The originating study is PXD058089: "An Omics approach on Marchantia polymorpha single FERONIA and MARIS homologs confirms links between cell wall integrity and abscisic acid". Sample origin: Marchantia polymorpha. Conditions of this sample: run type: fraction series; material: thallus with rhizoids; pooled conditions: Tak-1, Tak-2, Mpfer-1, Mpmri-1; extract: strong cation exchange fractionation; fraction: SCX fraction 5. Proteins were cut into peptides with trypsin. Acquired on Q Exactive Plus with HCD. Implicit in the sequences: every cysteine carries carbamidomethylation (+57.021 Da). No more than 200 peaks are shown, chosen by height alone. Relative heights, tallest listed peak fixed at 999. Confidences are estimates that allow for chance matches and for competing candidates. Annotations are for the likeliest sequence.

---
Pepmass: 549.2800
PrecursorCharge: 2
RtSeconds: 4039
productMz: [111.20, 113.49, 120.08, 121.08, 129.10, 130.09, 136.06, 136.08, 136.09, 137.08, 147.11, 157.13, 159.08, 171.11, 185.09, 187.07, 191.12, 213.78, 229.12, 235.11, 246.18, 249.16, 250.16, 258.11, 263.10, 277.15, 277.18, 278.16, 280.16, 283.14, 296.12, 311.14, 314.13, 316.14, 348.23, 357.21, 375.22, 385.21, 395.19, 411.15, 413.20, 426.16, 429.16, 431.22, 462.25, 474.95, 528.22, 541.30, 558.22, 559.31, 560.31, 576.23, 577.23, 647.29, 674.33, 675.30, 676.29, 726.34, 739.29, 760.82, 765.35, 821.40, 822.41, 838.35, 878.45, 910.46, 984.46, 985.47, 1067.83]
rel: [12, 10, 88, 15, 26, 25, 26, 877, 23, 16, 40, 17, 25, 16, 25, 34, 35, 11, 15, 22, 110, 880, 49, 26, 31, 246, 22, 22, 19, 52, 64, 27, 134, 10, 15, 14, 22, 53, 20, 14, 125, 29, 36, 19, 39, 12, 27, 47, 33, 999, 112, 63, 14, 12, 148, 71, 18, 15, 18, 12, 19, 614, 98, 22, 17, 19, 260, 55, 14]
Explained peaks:
  120.08 imm. F
  121.08 imm. F 13C
  129.10 y(1)-H2O
  130.09 y(1)-NH3
  136.08 imm. Y
  137.08 imm. Y 13C
  147.11 y(1)
  185.09 internal-PS
  229.12 internal-EV
  235.11 internal-FD-CO
  246.18 y(2)
  249.16 a(2)
  250.16 a(2) 13C
  263.10 internal-FD
  277.15 b(2)
  278.16 b(2) 13C
  280.16 y(5)²⁺
  283.14 internal-YF-CO
  296.12 internal-PSE-H2O
  311.14 internal-YF
  314.13 internal-PSE
  357.21 y(3)-H2O
  375.22 y(3)
  413.20 internal-PSEV
  426.16 internal-YFD
  429.16 internal-DPSE
  462.25 y(4)
  541.30 y(5)-H2O
  559.31 y(5)
  560.31 y(5) 13C
  674.33 y(6)
  821.40 y(7)
  822.41 y(7) 13C
  984.46 y(8)
  985.47 y(8) 13C
Best candidate: IYFDPSEVK, 0.99
Calculated mass: 1096.5441 Da
Intensity explained: 87%
Cleavages seen: 8 of 8
Protein match: ATP-dependent 6-phosphofructokinase (PFK, A0A176VE92)
Residues whose order the peaks leave open: none